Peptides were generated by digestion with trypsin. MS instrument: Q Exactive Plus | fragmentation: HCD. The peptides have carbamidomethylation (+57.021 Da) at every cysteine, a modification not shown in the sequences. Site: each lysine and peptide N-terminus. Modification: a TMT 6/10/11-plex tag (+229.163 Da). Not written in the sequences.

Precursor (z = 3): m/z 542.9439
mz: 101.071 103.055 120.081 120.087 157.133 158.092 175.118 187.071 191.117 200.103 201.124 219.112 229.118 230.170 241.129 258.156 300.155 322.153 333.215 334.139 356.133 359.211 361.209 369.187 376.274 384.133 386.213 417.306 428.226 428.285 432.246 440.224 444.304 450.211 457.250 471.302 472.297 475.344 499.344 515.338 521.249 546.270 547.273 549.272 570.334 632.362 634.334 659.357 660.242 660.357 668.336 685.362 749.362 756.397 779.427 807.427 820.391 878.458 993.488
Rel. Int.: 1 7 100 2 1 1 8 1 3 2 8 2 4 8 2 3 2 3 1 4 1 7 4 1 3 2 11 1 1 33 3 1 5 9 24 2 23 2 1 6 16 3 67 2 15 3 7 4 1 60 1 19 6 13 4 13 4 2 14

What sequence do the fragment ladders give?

Given a precursor m/z of 542.9439 and a charge of 3+, the neutral mass equals 1625.810 Da.

y series from the C-terminal end, starting value H2O + H+ (19.018):
y1 175.118: +156.100 = R
y2 322.153: +147.035 = M(+15.99)
y3 450.211: +128.058 = Q
y4 521.249: +71.038 = A
y5 634.334: +113.085 = L/I
y6 749.362: +115.028 = D
y7 820.391: +71.029 = A
What remains between the final y ion and the whole peptide (MH+)? 806.43 = a gap that this step does not resolve

The b ions, taken from the N-terminus, build up from a proton (1.007):
b1 361.209: +360.202 = M with the terminal +229.16
b2 432.246: +71.037 = A
b3 547.273: +115.027 = D
b4 660.357: +113.084 = L/I
b5 807.427: +147.070 = F
b6 878.458: +71.031 = A
b7 993.488: +115.030 = D

The match is the peptide MADLFADLAQM[Oxidation]R. Its calculated mass is 1625.811 Da. The ladders do not distinguish L from I.

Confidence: 99%
Ions assigned:
101.071 → immonium Q
120.081 → immonium F
158.092 → y_1-NH3
175.118 → y_1
187.071 → int(AD)
191.117 → int(FA-CO)
200.103 → int(AQ)
201.124 → int(DL-CO)
219.112 → int(FA)
229.118 → int(DL)
230.170 → tag ion
258.156 → y_2-CH4SO
300.155 → int(ADL)
322.153 → y_2
333.215 → a_1
334.139 → int(FAD)
361.209 → b_1
386.213 → y_3-CH4SO
432.246 → b_2
450.211 → y_3
457.250 → y_4-CH4SO
521.249 → y_4
547.273 → b_3
570.334 → y_5-CH4SO
632.362 → a_4
634.334 → y_5
660.357 → b_4
685.362 → y_6-CH4SO
749.362 → y_6
756.397 → y_7-CH4SO
779.427 → a_5
807.427 → b_5
820.391 → y_7
878.458 → b_6
993.488 → b_7